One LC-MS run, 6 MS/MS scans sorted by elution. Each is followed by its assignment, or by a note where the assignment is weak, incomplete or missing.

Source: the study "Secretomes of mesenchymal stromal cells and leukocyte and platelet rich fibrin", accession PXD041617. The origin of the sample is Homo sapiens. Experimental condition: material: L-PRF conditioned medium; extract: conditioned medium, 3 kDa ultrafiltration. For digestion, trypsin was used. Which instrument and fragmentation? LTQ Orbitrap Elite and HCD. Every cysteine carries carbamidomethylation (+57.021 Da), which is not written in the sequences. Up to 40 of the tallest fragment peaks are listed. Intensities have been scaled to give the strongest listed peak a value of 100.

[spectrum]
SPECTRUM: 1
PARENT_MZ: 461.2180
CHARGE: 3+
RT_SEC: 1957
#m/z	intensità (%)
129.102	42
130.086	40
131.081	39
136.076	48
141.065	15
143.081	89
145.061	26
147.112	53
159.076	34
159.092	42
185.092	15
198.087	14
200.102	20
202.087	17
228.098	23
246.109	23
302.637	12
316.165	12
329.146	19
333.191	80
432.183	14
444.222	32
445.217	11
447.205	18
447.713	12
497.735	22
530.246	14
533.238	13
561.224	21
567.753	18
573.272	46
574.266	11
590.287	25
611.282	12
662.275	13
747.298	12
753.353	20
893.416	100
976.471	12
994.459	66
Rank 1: AASGTTGT[Dehydrated]YQEWK (0.85)
Cleavages seen: 7 of 12 | Neutral mass: 1380.632 Da
Peak identities:
mz,ion
129.102,y1-H2O+
130.086,y1-NH3+
131.081,AS-CO internal
136.076,immonium Y
141.065,GT[Dehydrated] internal
143.081,b2+
145.061,SG internal
147.112,y1+
159.076,AS internal
159.092,immonium W
228.098,SGT-H2O internal
246.109,SGT internal
316.165,y2-NH3+
333.191,y2+
432.183,GT[Dehydrated]YQ internal
444.222,y3-H2O+
447.205,y7++
497.735,y8++
567.753,y10-H2O++
573.272,y4-NH3+
590.287,y4+
611.282,b8-H2O+
753.353,y5+
893.416,y7+
994.459,y8+

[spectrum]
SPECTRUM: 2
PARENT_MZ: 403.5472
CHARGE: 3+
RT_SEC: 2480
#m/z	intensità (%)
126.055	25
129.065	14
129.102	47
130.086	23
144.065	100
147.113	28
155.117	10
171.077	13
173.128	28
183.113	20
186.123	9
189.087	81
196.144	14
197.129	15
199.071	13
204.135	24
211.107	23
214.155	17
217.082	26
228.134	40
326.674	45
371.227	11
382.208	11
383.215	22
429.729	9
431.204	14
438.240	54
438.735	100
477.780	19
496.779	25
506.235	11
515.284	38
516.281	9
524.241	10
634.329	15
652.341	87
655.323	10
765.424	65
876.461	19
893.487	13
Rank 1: DTVQIHDIT[Dehydrated]GK (0.50); alternatively DTVQIHD[Dehydrated]ITGK (0.35)
The fragments leave the site open.
Neutral mass: 1207.620 Da
Peak identities, assuming the first:
mz,ion
129.102,y1-H2O+
130.086,y1-NH3+
147.113,y1+
186.123,y2-H2O+
189.087,a2+
197.129,IT[Dehydrated] internal
199.071,b2-H2O+
204.135,y2+
217.082,b2+
228.134,VQ internal
326.674,y6++
383.215,y7++
438.240,y8-H2O++
438.735,y8-NH3++
496.779,y9++
515.284,y5+
634.329,y6-H2O+
652.341,y6+
765.424,y7+
876.461,y8-NH3+
893.487,y8+

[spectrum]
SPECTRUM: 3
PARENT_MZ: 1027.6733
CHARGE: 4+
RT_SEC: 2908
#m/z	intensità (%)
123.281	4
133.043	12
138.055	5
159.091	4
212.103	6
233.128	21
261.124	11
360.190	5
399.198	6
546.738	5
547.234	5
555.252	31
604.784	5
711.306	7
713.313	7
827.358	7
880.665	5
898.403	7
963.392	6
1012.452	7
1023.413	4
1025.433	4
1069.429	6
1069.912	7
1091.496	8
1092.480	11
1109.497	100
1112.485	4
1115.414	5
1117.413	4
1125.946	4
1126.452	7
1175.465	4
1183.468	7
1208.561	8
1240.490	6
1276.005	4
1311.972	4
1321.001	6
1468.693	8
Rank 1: IGDT[Dehydrated]CDNNQDIDEDGHQNNLDNCPYVPNANQADHDK (0.10); alternatively IGDTCD[Dehydrated]NNQDIDEDGHQNNLDNCPYVPNANQADHDK (0.05); alternatively IGD[Dehydrated]TCDNNQDIDEDGHQNNLDNCPYVPNANQADHDK (0.05); alternatively IGDTCDNNQD[Dehydrated]IDEDGHQNNLDNCPYVPNANQADHDK (0.05)
The fragments leave the site open.
Neutral mass: 4106.664 Da
Peak identities, assuming the first:
mz,ion
133.043,immonium C(cam)
212.103,PN internal
233.128,PY-CO internal
261.124,PY internal
360.190,PYV internal
399.198,y3+
546.738,y10-NH3++
555.252,y10++
604.784,y11++
713.313,y6+
827.358,y7+
898.403,y8+
1012.452,y9+
1023.413,precursor-NH3++++
1069.429,b19++
1091.496,y10-H2O+
1092.480,y10-NH3+
1109.497,y10+
1115.414,b10+
1125.946,b20++
1126.452,b20++ M+1
1183.468,b21++
1208.561,y11+
1240.490,b22++
1311.972,b23-NH3++
1468.693,y13+

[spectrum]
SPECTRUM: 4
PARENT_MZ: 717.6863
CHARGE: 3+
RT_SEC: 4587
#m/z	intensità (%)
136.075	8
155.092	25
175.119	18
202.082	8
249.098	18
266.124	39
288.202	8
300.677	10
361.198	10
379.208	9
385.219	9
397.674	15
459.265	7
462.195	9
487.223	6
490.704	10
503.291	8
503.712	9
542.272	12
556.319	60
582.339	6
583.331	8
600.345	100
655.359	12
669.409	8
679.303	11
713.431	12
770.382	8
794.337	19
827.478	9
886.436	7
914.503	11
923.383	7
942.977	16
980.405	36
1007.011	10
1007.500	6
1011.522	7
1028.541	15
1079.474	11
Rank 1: HQLYIDETVNSNIPTNLR and an aluminium ion in place of three protons (+23.958 Da), position not fixed by the fragments (0.90)
Neutral mass: 2150.037 Da
Peak identities:
mz,ion
136.075,immonium Y
175.119,y1+
202.082,NS internal
249.098,b2-NH3+
266.124,b2+
288.202,y2+
300.677,y5++
361.198,b3-H2O+
379.208,b3+
385.219,y3-NH3+
462.195,b7++
503.291,y4+
503.712,b8-H2O++
542.272,b4+
582.339,y5-H2O+
600.345,y5+
655.359,b5+
713.431,y6+
770.382,b6+
827.478,y7+
914.503,y8+
923.383,b7+
1007.500,y17++
1011.522,y9-NH3+
1028.541,y9+

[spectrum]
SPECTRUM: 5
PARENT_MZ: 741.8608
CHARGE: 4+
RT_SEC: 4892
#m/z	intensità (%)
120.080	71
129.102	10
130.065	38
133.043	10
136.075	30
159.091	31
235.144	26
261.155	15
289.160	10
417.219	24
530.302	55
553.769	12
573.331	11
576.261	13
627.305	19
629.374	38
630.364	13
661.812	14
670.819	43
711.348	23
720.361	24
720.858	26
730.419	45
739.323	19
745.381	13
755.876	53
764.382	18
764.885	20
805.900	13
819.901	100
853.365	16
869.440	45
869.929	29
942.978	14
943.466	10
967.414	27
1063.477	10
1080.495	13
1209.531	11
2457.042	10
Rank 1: RTQEPTQQHFSVAQVFLNNYDAENK (0.99)
Cleavages seen: 13 of 24 | Neutral mass: 2963.414 Da
Peak identities:
mz,ion
120.080,immonium F
129.102,y1-H2O+
136.075,immonium Y
261.155,y2+
553.769,b9++
576.261,y5+
627.305,b10++
661.812,b11-H2O++
670.819,b11++
711.348,b12-H2O++
720.361,b12++
720.858,b12++ M+1
739.323,y6+
755.876,b13++
819.901,b14++
853.365,y7+
869.440,b15++
942.978,b16++
967.414,y8+
1063.477,y9-NH3+
1080.495,y9+

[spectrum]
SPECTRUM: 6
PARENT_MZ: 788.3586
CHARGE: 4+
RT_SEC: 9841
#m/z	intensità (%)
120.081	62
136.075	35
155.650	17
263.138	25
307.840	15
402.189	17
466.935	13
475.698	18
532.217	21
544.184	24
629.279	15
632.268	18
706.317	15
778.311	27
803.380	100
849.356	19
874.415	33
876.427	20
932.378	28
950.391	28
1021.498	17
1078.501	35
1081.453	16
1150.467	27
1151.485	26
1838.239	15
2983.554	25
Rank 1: [Carbamyl]-YRGDQDATMSILDISMMTGFAPDTDDLK (0.40)
Neutral mass: 3149.405 Da
Peak identities:
mz,ion
120.081,immonium F
136.075,immonium Y
402.189,y7++
475.698,b8++
532.217,b9-H2O++
632.268,b11-H2O++
706.317,y6+
778.311,b6+
803.380,y7+
849.356,b7+
874.415,y8+
932.378,b8-H2O+
950.391,b8+
1021.498,y9+
1078.501,y10+
1081.453,b9+
1150.467,b10-H2O+